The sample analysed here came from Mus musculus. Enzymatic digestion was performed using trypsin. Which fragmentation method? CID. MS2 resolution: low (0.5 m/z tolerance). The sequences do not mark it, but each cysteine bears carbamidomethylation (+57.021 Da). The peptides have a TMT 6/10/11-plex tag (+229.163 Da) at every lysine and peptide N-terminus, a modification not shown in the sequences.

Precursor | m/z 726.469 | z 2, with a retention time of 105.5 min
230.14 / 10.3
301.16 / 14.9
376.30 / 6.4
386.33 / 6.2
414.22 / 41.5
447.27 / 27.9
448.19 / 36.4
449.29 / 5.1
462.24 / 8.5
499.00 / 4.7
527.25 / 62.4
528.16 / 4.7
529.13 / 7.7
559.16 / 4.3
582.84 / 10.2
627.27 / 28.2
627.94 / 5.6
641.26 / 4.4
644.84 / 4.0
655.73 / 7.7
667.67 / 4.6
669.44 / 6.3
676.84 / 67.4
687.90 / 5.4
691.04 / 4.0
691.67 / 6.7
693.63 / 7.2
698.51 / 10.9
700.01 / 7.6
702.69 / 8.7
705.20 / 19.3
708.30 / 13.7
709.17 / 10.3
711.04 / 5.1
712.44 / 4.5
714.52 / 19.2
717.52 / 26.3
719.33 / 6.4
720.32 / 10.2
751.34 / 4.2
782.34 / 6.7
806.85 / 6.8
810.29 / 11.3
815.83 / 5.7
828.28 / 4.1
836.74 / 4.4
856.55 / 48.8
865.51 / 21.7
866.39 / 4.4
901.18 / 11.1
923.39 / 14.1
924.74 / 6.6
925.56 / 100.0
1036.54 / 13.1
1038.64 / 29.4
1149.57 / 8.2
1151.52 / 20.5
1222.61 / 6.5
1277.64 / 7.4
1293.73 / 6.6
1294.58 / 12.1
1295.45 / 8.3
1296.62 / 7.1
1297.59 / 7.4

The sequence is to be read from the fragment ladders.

Taking the precursor at m/z 726.469 with its charge of 2+, we get a neutral mass of 1450.923 Da.

y series | from C-terminus | start H2O + H+ (19.018):
y? 529.13: +510.11 = residues not identified by this step
y? 828.28: +299.15 = a mass that would fit L/I + W
y? 925.56: +97.28 = P
y? 1038.64: +113.08 = L/I
y? 1151.52: +112.88 = L/I
Final y -> MH+: 300.41 = A with the terminal +229.16

Reading the b ions from the N-terminus, with a proton (1.007) as the start:
b1 301.16: +300.15 = A with the terminal +229.16
b2 414.22: +113.06 = L/I
b3 527.25: +113.03 = L/I
b5 810.29: +283.04 = a mass that would fit P + W
b6 923.39: +113.10 = L/I
b7 1036.54: +113.15 = L/I
b8 1149.57: +113.03 = L/I
b9 1277.64: +128.07 = Q
What is left from the last b ion to MH+ less water: 156.28 = R

Given the precursor mass, the b ion at 810.29 and the y ion at 828.28 break bonds that are 185.63 apart: W

For the matched peptide, ALLPWLLLQR, the calculated mass is 1450.923 Da. Note that the steps do not separate L from I.

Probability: 99%
Interpreted peaks: 301.16 = b1, 386.33 = a2, 414.22 = b2, 527.25 = b3, 528.16 = b3 isotope, 529.13 = y4, 717.52 = precursor-H2O++, 782.34 = a5, 810.29 = b5, 828.28 = y6, 923.39 = b6, 925.56 = y7, 1036.54 = b7, 1038.64 = y8, 1149.57 = b8, 1151.52 = y9, 1277.64 = b9